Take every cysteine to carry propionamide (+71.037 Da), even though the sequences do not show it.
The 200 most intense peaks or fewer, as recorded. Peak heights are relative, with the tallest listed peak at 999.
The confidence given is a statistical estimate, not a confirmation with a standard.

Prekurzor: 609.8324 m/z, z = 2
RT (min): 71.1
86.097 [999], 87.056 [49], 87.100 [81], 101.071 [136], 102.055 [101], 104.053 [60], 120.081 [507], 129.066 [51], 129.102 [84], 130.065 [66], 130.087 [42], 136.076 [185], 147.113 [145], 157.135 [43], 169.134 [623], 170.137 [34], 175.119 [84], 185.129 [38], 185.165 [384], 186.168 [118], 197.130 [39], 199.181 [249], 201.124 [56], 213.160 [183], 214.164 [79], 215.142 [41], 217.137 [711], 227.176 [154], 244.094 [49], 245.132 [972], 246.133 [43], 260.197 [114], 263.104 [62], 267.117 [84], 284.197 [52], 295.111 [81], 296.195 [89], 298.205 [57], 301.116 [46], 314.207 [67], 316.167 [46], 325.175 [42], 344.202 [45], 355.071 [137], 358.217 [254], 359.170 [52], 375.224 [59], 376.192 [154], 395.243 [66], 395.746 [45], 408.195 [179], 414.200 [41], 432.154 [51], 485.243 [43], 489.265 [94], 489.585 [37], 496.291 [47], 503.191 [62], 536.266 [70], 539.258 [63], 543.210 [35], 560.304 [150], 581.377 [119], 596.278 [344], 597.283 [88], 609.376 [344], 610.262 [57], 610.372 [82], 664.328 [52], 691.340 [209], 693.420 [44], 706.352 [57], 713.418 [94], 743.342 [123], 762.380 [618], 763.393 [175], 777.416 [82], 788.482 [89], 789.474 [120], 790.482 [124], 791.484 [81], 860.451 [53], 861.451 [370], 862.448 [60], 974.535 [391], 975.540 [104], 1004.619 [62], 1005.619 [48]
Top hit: LMLVAMANDLK 99%
Modifications: none; Elemental formula: C53H95N13O15S2; Monoisotopic mass: 1217.6512 Da; Backbone bonds with an ion: 9 of 10; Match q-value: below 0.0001; Protein: Dehydrogenase/reductase 7 (DHRS7, A0AAA9SJP4); Organism: Bos taurus; Observed mass: 1217.650 Da
Assigned peaks:
imm(L/I) 86.097
b2 245.132
a2 217.137
y7 762.380
y9 974.535
int LV-CO 185.165
y8 861.451
b3 358.217
y6 691.340
int LV 213.160
y5 560.304
y1 147.113
int LV-CO isotope 186.168
y2 260.197
y9 isotope 975.540
y4 489.265
y1-H2O 129.102
imm(L/I) isotope 87.100
imm(M) 104.053
y8 isotope 862.448
y3 375.224
int LVA 284.197
int MAND 432.154
imm(N) 87.056
int AND 301.116
int MLV 344.202
b2 isotope 246.133
y1-NH3 130.087
int ANDL 414.200

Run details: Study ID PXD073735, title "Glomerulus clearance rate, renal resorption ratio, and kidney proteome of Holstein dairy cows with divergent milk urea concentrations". The sample was sourced from Bos taurus. Digested with trypsin. The experiment used Q Exactive HF as its mass spectrometer.